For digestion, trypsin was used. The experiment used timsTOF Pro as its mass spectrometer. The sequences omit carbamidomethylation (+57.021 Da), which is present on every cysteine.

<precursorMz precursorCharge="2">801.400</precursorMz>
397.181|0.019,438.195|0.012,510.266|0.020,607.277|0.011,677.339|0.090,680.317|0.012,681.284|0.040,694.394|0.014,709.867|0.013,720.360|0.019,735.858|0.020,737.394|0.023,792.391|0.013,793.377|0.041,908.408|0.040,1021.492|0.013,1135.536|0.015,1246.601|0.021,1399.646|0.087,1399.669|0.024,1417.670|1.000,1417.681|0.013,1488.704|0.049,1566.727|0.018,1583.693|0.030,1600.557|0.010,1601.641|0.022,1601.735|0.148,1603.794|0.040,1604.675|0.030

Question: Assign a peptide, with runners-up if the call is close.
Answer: LAPGQNINIDQM[Oxidation]SGK (confident)

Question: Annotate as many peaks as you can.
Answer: 1417.670 -> y13, 1488.704 -> y14, 908.408 -> y8, 681.284 -> y6, 1399.669 -> y13-H2O, 735.858 -> y14-H2O²⁺, 510.266 -> internal PGQNI, 397.181 -> internal PGQN, 1135.536 -> y10, 792.391 -> parent-H2O²⁺, 1021.492 -> y9, 438.195 -> y4

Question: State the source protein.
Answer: Complement system-related protein C8g (A0A5Q2UA91, Cyprinus carpio), residues 47 to 61 (shared; other genes: 1).